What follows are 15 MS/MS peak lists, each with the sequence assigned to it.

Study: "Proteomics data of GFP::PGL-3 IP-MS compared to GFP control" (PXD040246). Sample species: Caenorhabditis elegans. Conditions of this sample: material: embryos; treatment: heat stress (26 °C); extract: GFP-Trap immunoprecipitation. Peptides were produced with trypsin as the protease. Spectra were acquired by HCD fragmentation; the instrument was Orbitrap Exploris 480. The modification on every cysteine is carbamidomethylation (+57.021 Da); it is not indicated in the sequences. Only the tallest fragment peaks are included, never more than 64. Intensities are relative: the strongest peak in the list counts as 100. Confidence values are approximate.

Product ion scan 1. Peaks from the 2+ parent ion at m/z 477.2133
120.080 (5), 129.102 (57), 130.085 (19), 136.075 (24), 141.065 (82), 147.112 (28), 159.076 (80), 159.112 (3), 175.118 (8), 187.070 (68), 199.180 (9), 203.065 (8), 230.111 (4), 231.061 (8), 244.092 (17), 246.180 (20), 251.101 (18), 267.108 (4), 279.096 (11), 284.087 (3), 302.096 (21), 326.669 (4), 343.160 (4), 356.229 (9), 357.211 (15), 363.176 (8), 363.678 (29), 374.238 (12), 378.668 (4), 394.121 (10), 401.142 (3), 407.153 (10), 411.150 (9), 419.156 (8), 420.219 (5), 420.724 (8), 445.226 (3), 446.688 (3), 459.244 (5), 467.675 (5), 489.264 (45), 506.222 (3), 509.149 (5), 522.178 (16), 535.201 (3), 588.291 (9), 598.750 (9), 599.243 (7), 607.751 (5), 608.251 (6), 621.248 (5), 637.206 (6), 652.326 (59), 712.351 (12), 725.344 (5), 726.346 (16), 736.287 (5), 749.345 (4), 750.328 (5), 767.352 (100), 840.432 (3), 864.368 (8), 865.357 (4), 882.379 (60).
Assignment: ADDYDQVK
Assignment confidence: 0.99
Calculated monoisotopic mass: 952.4138 Da | Mass error: -1.8 ppm | Share of listed intensity explained: 72% | Protein: V-type proton ATPase subunit (vha-16, Q95YD5)
Ions assigned: 129.102 y1-H2O+, 130.085 y1-NH3+, 136.075 Imm-Y, 147.112 y1+, 159.076 a2+, 187.070 b2+, 203.065 internal DD-CO, 231.061 internal DD, 244.092 internal DQ, 246.180 y2+, 251.101 internal DY-CO, 279.096 internal DY, 284.087 b3-H2O+, 302.096 b3+, 326.669 y5++, 343.160 internal DQV, 356.229 y3-H2O+, 357.211 y3-NH3+, 374.238 y3+, 394.121 internal DDY, 407.153 internal YDQ, 489.264 y4+, 506.222 internal YDQV, 509.149 internal DDYD, 522.178 internal DYDQ, 652.326 y5+, 749.345 y6-H2O+, 750.328 y6-NH3+, 767.352 y6+, 864.368 y7-H2O+, 865.357 y7-NH3+, 882.379 y7+

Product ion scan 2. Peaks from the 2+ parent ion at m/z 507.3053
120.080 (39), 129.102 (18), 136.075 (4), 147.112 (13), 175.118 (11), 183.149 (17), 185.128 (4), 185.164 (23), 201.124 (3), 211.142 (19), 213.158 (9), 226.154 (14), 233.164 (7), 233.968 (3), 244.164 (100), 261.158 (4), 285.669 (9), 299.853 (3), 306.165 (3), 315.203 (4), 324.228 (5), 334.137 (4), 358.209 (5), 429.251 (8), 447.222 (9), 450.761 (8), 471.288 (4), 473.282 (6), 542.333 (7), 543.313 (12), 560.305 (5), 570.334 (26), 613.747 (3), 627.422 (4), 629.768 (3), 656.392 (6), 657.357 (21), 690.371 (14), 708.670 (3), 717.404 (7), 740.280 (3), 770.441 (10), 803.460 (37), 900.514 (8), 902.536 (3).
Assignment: LPLFALDPK
Assignment confidence: 0.99
Calculated monoisotopic mass: 1012.5957 Da | Mass error: +0.3 ppm | Share of listed intensity explained: 72% | Protein: E3 ubiquitin-protein ligase (CELE_F10G7.10, A0A5S9MML0)
Ions assigned: 120.080 Imm-F, 129.102 y1-H2O+, 147.112 y1+, 183.149 a2+, 185.128 internal AL, 211.142 b2+, 226.154 y2-H2O+, 233.164 internal LF-CO, 244.164 y2+, 261.158 internal LF, 324.228 b3+, 358.209 internal PLF, 429.251 internal PLFA, 447.222 internal FALD, 450.761 y8++, 471.288 b4+, 542.333 b5+, 543.313 y5+, 657.357 internal PLFALD, 690.371 y6+, 770.441 b7+, 803.460 y7+, 900.514 y8+

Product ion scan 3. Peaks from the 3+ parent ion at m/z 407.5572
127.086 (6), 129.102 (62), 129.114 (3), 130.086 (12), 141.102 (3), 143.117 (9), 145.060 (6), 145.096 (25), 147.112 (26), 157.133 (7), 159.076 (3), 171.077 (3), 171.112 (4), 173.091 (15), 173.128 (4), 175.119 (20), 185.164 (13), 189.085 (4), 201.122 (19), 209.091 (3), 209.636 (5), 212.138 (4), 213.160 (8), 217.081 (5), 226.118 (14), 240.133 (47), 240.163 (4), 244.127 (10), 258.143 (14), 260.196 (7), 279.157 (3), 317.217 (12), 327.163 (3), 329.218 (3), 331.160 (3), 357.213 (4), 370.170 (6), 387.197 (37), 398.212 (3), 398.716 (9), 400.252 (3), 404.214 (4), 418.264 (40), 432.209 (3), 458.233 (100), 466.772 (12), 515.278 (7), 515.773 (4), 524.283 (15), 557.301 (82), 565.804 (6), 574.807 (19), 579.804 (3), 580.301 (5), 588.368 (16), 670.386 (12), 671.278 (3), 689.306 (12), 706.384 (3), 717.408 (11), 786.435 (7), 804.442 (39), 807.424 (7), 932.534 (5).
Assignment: ATDKSEGITGLK as its M+1 isotope
Assignment confidence: 0.90
Calculated monoisotopic mass: 1218.6456 Da | Share of listed intensity explained: 44%
Ions assigned: 129.102 y1-H2O+, 130.086 y1-NH3+, 145.096 a2+, 147.112 y1+, 173.091 b2+, 201.122 y4-NH3++, 209.636 y4++, 260.196 y2+, 317.217 y3+, 331.160 internal DKS, 400.252 y4-H2O+, 418.264 y4+, 432.209 internal TDKS, 466.772 y9++, 515.278 y10-H2O++, 515.773 y10-NH3++, 524.283 y10++, 565.804 y11-H2O++, 574.807 y11++, 588.368 y6+, 689.306 b7+, 717.408 y7+, 786.435 y8-H2O+, 804.442 y8+, 932.534 y9+

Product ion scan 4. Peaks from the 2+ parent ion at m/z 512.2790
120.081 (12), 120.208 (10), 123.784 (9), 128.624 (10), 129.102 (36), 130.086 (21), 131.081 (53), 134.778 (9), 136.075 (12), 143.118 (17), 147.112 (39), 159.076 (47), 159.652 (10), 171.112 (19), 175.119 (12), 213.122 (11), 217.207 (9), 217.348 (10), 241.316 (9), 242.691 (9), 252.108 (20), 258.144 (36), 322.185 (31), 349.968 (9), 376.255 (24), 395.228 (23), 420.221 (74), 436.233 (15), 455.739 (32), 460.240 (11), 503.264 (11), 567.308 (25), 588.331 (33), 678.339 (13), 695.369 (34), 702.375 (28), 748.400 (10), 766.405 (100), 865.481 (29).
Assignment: SAVAQTATFK
Assignment confidence: 0.99
Calculated monoisotopic mass: 1022.5397 Da | Mass error: +3.7 ppm | Share of listed intensity explained: 56% | Protein: Rho GTPase-activating protein 26 (CELE_T04C9.1, H2KZV6)
Ions assigned: 120.081 Imm-F, 129.102 y1-H2O+, 130.086 y1-NH3+, 131.081 a2+, 143.118 internal AV-CO, 147.112 y1+, 159.076 b2+, 171.112 internal AV, 258.144 b3+, 395.228 y3+, 567.308 y5+, 678.339 y6-NH3+, 695.369 y6+, 748.400 y7-H2O+, 766.405 y7+, 865.481 y8+

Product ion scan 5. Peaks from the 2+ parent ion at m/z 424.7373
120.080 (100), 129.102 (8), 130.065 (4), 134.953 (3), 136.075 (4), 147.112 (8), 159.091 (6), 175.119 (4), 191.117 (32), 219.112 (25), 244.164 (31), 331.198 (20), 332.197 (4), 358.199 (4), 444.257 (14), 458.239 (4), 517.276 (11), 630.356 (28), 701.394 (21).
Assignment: FALWSPK
Assignment confidence: 0.99
Calculated monoisotopic mass: 847.4592 Da | Mass error: +1.0 ppm | Share of listed intensity explained: 90% | Protein: RNA polymerase II-associated protein 1 N-terminal domain-containing protein (CELE_F56B3.4, H2L086)
Ions assigned: 120.080 Imm-F, 129.102 y1-H2O+, 147.112 y1+, 159.091 Imm-W, 191.117 a2+, 219.112 b2+, 244.164 y2+, 331.198 y3+, 332.197 b3+, 458.239 internal ALWS, 517.276 y4+, 630.356 y5+, 701.394 y6+

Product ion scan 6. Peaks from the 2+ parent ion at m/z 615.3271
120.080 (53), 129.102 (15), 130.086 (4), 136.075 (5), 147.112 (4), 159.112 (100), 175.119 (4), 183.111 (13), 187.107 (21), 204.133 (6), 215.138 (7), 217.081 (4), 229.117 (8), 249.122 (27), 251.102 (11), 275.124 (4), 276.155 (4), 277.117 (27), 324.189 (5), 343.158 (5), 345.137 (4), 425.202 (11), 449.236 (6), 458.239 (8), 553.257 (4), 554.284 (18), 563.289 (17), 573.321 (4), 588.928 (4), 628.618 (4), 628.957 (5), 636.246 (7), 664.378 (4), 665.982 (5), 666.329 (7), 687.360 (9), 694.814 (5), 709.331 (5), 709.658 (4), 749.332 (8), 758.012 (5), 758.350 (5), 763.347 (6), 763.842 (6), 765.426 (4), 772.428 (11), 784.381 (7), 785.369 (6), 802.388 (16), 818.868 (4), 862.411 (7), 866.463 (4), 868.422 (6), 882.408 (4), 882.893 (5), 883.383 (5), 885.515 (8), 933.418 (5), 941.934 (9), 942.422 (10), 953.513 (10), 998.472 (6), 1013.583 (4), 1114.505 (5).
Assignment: TDQLNQLIER
Assignment confidence: 0.90
Calculated monoisotopic mass: 1228.6412 Da | Mass error: -1.2 ppm | Share of listed intensity explained: 6% | Protein: Leucine-rich PPR motif-containing protein, mitochondrial (mma-1, Q17974)
Ions assigned: 175.119 y1+, 217.081 b2+, 345.137 b3+, 772.428 y6+, 885.515 y7+, 1013.583 y8+

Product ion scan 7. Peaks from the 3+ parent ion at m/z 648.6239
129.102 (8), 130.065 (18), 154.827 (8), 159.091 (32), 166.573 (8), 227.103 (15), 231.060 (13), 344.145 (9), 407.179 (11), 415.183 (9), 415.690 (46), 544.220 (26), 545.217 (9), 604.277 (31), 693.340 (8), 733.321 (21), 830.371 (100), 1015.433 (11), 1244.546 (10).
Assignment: DDIQPMWEVPENSNGGR
Assignment confidence: 0.90
Calculated monoisotopic mass: 1942.8479 Da | Mass error: +1.0 ppm | Share of listed intensity explained: 80% | Protein: Eukaryotic translation initiation factor 4E-1 (ife-1, O45551)
Ions assigned: 159.091 Imm-W, 227.103 internal PE, 231.060 b2+, 344.145 b3+, 407.179 y8-NH3++, 415.690 y8++, 544.220 internal PMWE, 604.277 y6+, 733.321 y7+, 830.371 y8+, 1244.546 y11+

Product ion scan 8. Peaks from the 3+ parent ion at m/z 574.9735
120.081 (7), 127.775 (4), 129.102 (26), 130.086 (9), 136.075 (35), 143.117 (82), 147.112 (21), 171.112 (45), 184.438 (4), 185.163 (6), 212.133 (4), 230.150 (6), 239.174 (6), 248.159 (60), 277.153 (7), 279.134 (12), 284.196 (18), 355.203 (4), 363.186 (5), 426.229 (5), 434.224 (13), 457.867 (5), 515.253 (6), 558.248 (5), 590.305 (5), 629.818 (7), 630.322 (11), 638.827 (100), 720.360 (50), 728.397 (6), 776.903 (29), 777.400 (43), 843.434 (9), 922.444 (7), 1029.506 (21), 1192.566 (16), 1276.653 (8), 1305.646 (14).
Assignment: AVIYPTRPLYDADTK
Assignment confidence: 0.99
Calculated monoisotopic mass: 1721.8988 Da | Mass error: -0.1 ppm | Share of listed intensity explained: 81% | Protein: Mitochondrial Rho GTPase 1 (miro-1, Q94263)
Ions assigned: 129.102 y1-H2O+, 130.086 y1-NH3+, 136.075 Imm-Y, 143.117 a2+, 147.112 y1+, 171.112 b2+, 230.150 y2-H2O+, 248.159 y2+, 277.153 internal IY, 284.196 b3+, 363.186 y3+, 434.224 y4+, 590.305 y10++, 629.818 y11-H2O++, 630.322 y11-NH3++, 638.827 y11++, 720.360 y12++, 776.903 y13++, 777.400 y13++ M+1, 922.444 y8+, 1276.653 y11+

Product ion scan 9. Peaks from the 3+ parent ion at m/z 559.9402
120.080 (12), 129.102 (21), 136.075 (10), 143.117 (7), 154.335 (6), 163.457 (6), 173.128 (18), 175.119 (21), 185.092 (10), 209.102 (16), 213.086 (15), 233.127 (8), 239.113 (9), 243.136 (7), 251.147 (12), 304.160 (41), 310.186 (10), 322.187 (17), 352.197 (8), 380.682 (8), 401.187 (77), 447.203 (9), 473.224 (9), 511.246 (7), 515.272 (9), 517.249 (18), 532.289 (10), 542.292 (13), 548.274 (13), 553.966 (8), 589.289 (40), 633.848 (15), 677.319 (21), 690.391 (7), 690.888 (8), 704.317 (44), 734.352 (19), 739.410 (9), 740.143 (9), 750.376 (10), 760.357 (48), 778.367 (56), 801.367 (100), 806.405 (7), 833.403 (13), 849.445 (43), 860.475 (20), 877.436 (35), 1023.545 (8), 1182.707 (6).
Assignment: DRYLETVPDGIDER
Assignment confidence: 0.99
Calculated monoisotopic mass: 1676.8006 Da | Mass error: -1.1 ppm | Share of listed intensity explained: 62% | Protein: Nucleoporin Nup54 alpha-helical domain-containing protein (npp-1, Q9U3B9)
Ions assigned: 136.075 Imm-Y, 175.119 y1+, 185.092 internal PD-CO, 213.086 internal PD, 304.160 y2+, 380.682 b6-H2O++, 401.187 y7++, 548.274 b4+, 589.289 y5+, 677.319 b5+, 704.317 y6+, 750.376 a6+, 760.357 b6-H2O+, 778.367 b6+, 801.367 y7+, 849.445 a7+, 877.436 b7+

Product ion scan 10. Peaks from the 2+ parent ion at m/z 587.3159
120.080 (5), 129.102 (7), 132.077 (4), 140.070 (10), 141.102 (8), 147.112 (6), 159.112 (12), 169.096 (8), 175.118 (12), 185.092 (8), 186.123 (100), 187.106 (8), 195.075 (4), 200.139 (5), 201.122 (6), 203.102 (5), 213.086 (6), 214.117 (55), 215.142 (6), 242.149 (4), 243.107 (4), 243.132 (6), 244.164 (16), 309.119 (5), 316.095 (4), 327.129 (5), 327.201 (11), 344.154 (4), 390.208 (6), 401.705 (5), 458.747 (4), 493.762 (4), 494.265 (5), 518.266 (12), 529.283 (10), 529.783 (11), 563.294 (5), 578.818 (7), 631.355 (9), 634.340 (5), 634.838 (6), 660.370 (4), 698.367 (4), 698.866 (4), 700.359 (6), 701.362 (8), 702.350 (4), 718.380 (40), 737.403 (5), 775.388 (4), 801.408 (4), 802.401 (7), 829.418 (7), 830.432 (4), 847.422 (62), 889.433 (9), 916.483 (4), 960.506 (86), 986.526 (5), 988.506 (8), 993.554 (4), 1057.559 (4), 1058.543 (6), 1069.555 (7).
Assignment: NVIESIQTNR
Assignment confidence: 0.99
Calculated monoisotopic mass: 1172.6149 Da | Mass error: +2.0 ppm | Share of listed intensity explained: 58% | Protein: Vacuolar protein sorting-associated protein 18 homolog (vps-18, Q23194)
Ions assigned: 175.118 y1+, 186.123 a2+, 201.122 internal SI, 214.117 b2+, 242.149 internal IQ, 243.132 internal IE, 327.201 b3+, 344.154 internal QTN, 390.208 y3+, 518.266 y4+, 631.355 y5+, 718.380 y6+, 829.418 y7-H2O+, 847.422 y7+, 960.506 y8+

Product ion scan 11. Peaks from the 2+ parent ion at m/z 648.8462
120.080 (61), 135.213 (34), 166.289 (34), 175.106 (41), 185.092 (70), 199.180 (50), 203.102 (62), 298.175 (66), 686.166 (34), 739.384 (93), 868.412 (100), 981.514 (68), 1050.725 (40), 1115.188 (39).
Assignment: TTLIESLFNMK
Assignment confidence: 0.90
Calculated monoisotopic mass: 1295.6795 Da | Mass error: -1.3 ppm | Share of listed intensity explained: 71% | Protein: Septin-type G domain-containing protein (unc-61, Q8I4C9)
Ions assigned: 120.080 Imm-F, 175.106 a2+, 185.092 b2-H2O+, 203.102 b2+, 298.175 b3-H2O+, 739.384 y6+, 868.412 y7+, 981.514 y8+

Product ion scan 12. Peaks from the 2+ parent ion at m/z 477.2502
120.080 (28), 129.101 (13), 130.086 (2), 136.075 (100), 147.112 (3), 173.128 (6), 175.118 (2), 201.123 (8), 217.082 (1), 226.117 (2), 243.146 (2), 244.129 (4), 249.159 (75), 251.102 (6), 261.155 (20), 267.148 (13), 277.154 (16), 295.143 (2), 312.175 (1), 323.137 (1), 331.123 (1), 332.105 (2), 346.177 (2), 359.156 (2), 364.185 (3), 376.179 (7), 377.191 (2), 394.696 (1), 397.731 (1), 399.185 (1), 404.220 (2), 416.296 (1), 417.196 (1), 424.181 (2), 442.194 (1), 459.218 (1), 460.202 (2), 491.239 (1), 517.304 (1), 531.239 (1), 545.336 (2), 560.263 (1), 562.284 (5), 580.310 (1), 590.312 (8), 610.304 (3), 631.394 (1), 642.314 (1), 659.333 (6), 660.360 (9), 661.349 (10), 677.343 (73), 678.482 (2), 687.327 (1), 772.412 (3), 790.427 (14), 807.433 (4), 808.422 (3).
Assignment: YLSLTDNK
Assignment confidence: 0.99
Calculated monoisotopic mass: 952.4866 Da | Mass error: -0.7 ppm | Share of listed intensity explained: 76% | Protein: WD_REPEATS_REGION domain-containing protein (swd-2.2, Q18403)
Ions assigned: 129.101 y1-H2O+, 130.086 y1-NH3+, 136.075 Imm-Y, 147.112 y1+, 173.128 internal LS-CO, 201.123 internal LS, 217.082 internal TD, 243.146 y2-H2O+, 244.129 y2-NH3+, 249.159 a2+, 261.155 y2+, 277.154 b2+, 331.123 internal TDN, 346.177 b3-H2O+, 359.156 y3-NH3+, 364.185 b3+, 376.179 y3+, 417.196 internal SLTD, 459.218 y4-H2O+, 460.202 y4-NH3+, 590.312 y5+, 659.333 y6-H2O+, 677.343 y6+, 772.412 y7-H2O+, 790.427 y7+

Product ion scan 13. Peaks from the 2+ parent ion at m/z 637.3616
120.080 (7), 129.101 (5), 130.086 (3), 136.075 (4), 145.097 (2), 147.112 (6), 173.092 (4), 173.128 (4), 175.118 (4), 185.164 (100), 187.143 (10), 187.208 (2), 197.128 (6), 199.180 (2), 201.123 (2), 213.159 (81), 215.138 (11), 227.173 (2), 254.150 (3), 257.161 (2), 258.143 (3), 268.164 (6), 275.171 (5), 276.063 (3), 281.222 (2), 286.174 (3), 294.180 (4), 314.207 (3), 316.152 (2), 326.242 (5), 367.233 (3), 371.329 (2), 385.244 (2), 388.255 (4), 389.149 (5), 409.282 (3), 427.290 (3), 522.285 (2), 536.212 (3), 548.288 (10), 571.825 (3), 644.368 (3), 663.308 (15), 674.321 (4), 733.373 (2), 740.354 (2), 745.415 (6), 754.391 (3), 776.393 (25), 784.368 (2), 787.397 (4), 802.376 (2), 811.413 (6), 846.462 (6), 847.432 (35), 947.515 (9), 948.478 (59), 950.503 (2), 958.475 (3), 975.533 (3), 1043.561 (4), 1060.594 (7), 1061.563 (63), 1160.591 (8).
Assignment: IVITALDCLQK
Assignment confidence: 0.99
Calculated monoisotopic mass: 1272.7112 Da | Mass error: -2.0 ppm | Share of listed intensity explained: 80% | Protein: SEC7 domain-containing protein (agef-1, G5EFH7)
Ions assigned: 129.101 y1-H2O+, 130.086 y1-NH3+, 145.097 internal TA-CO, 147.112 y1+, 173.092 internal TA, 185.164 a2+, 187.143 internal IT-CO, 197.128 internal IT-H2O, 213.159 b2+, 215.138 internal IT, 257.161 y2-H2O+, 258.143 y2-NH3+, 268.164 internal ITA-H2O, 275.171 y2+, 276.063 internal DC, 286.174 internal ITA, 314.207 internal VIT, 326.242 b3+, 385.244 internal VITA, 388.255 y3+, 389.149 internal LDC, 409.282 b4-H2O+, 427.290 b4+, 522.285 y9-H2O++, 548.288 y4+, 663.308 y5+, 776.393 y6+, 847.432 y7+, 948.478 y8+, 1043.561 y9-H2O+, 1061.563 y9+

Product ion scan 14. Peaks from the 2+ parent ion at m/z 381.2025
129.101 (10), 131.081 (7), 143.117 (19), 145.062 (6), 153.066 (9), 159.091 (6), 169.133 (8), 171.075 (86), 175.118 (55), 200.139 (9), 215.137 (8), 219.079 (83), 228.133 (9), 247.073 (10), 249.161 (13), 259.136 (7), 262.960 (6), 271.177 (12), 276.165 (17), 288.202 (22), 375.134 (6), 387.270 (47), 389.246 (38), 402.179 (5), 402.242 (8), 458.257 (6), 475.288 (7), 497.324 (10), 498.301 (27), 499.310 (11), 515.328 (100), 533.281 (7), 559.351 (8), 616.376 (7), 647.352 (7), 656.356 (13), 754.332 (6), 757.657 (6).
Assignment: (+42.01)-M(+15.99)GGAVIR
Assignment confidence: 0.98
Calculated monoisotopic mass: 760.3902 Da | Mass error: +0.4 ppm | Share of listed intensity explained: 52% | Protein: Peptidase S1 domain-containing protein (try-10, E1B6T7)
Ions assigned: 175.118 y1+, 219.079 a2+, 228.133 internal GAV, 247.073 b2+, 271.177 y2-NH3+, 288.202 y2+, 375.134 b4+, 387.270 y3+, 498.301 y5-NH3+, 515.328 y5+

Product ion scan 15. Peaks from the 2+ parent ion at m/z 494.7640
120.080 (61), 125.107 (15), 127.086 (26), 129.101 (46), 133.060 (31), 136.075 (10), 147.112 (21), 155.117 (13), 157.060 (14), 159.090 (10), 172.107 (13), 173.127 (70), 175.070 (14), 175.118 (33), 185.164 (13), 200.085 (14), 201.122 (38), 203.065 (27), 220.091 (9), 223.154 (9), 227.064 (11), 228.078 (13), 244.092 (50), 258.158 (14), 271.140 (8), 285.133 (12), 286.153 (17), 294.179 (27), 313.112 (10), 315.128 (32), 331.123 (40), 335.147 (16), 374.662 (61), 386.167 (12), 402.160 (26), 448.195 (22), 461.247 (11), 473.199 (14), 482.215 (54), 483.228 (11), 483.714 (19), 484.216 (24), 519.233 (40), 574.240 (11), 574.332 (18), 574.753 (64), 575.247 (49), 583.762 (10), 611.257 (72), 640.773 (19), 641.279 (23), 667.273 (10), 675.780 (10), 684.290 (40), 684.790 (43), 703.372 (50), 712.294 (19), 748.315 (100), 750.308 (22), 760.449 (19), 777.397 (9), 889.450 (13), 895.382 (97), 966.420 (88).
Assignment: VWELSAQR
Assignment confidence: 0.90
Calculated monoisotopic mass: 987.5138 Da | Mass error: -0.3 ppm | Share of listed intensity explained: 9% | Protein: Lissencephaly-1 homolog (lis-1, Q9NDC9)
Ions assigned: 159.090 Imm-W, 175.118 y1+, 258.158 a2+, 286.153 b2+, 461.247 y4+, 574.332 y5+, 703.372 y6+, 889.450 y7+